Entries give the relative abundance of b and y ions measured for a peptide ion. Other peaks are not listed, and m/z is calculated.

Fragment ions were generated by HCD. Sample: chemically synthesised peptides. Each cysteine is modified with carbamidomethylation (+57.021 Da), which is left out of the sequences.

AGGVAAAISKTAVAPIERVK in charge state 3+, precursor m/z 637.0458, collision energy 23
129.066	2	b2
147.113	2	y1
186.087	6	b3
285.156	23	b4
356.193	16	b5
371.235	44	y6²⁺
402.282	2	y3
406.753	22	y7²⁺
427.230	14	b6
456.287	7	y8²⁺
464.267	3	b11²⁺
491.806	2	y9²⁺
498.267	11	b7
499.785	9	b12²⁺
531.325	2	y4
542.330	12	y10²⁺
549.319	14	b13²⁺
584.838	11	b14²⁺
606.377	5	y11²⁺
611.351	9	b8
633.364	2	b15²⁺
644.409	3	y5
649.893	16	y12²⁺
698.383	2	b9
706.435	23	y13²⁺
741.462	67	y6
741.954	42	y14²⁺
777.472	53	y15²⁺
812.499	16	y7
812.991	100	y16²⁺
862.525	3	y17²⁺
882.012	3	b19²⁺
891.036	7	y18²⁺
911.567	6	y8
919.547	5	y19²⁺
927.526	2	b11
982.604	1	y9
998.563	8	b12
1083.652	2	y10
1097.631	7	b13
1168.668	8	b14

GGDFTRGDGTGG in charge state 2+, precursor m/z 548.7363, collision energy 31
115.050	15	b2
133.061	100	y2
230.077	40	b3
234.108	14	y3
291.130	5	y4
377.146	5	b4
432.186	5	b9²⁺
434.201	3	y9²⁺
463.178	3	y6
482.710	12	b10²⁺
511.220	9	b11²⁺
619.279	18	y7
634.294	18	b6
691.316	9	b7
720.327	50	y8
806.343	32	b8
863.364	31	b9
867.396	28	y9
964.412	51	b10
982.422	10	y10

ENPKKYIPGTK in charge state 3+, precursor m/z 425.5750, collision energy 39
147.113	25	y1
201.621	15	y4²⁺
244.093	6	b2
248.160	24	y2
305.182	41	y3
402.235	100	y4
467.790	2	y8²⁺
515.319	6	y5
516.316	4	y9²⁺
678.382	4	y6
760.399	3	b6
806.477	7	y7
934.572	2	y8

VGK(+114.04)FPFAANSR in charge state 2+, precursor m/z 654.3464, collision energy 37
175.119	5	y1
262.151	2	y2
376.194	2	y3
381.698	3	y7²⁺
399.235	22	b3
447.231	10	y4
518.268	8	y5
546.303	6	b4
665.337	8	y6
762.389	100	y7
909.458	37	y8
1208.617	2	y10